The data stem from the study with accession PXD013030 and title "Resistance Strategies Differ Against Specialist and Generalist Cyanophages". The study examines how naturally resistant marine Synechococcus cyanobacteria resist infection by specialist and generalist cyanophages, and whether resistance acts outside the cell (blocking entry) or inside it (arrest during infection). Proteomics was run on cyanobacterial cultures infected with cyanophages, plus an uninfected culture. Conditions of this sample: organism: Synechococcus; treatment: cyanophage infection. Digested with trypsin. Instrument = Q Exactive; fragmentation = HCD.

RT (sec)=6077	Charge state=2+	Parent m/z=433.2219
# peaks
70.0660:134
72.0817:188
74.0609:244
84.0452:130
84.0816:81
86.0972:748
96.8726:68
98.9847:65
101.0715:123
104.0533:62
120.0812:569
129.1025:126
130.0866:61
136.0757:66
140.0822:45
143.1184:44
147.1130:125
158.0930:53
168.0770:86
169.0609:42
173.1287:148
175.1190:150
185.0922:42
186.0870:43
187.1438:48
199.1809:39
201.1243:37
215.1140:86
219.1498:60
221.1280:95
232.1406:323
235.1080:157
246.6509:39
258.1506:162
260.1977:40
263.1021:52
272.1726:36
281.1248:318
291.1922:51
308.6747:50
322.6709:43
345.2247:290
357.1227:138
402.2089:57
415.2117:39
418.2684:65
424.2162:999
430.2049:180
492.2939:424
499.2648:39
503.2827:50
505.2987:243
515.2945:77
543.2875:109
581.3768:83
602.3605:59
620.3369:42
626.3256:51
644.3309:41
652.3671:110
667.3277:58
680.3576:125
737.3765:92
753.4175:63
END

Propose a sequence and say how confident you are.
QGGMFLGR - very strong

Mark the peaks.
m/z 84.0452: Imm-Q-NH3
m/z 86.0972: Imm-L/I
m/z 101.0715: a1
m/z 104.0533: Imm-M
m/z 120.0812: Imm-F
m/z 158.0930: a2
m/z 168.0770: b2-H2O
m/z 169.0609: b2-NH3
m/z 175.1190: y1
m/z 186.0870: b2
m/z 215.1140: a3
m/z 232.1406: y2
m/z 246.6509: y4++
m/z 345.2247: y3
m/z 357.1227: b4-NH3
m/z 424.2162: precursor-H2O++
m/z 492.2939: y4
m/z 680.3576: y6
m/z 737.3765: y7